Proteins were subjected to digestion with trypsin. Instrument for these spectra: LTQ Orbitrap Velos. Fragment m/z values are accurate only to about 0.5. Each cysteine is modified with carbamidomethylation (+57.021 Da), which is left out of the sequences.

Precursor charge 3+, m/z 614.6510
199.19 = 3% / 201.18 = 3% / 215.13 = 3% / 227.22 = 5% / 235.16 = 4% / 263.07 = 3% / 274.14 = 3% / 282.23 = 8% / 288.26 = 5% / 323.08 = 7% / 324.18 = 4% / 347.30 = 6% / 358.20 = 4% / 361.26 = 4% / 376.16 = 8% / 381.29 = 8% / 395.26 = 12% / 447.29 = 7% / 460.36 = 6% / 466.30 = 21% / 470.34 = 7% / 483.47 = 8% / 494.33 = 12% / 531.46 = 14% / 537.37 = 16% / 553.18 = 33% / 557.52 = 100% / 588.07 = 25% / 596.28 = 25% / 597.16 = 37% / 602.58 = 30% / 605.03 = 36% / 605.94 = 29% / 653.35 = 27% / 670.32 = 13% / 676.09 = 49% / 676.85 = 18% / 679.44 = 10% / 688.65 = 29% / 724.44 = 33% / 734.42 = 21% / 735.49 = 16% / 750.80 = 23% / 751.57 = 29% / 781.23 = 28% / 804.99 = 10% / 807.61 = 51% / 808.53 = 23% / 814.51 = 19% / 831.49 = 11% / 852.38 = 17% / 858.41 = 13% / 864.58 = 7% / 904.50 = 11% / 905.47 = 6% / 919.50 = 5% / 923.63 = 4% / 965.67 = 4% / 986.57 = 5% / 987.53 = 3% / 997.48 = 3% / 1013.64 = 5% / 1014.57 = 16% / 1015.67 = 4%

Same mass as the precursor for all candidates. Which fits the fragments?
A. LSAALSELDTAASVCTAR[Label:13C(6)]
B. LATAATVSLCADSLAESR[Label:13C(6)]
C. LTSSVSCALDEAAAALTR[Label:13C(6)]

C
b and y ion matches: 3 for A, 3 for B and 12 for C.

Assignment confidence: 0.99
Identified fragments:
b(2)	215.13
a(3)	274.14
y(2)	282.23
y(3)	395.26
y(4)	466.30
b(5)-H2O	470.34
y(5)	537.37
b(13)(2+)	653.35
y(7)	679.44
b(15)(2+)	724.44
b(16)(2+)	781.23
y(16)(2+)	814.51
b(17)(2+)	831.49
b(9)	919.50
y(9)	923.63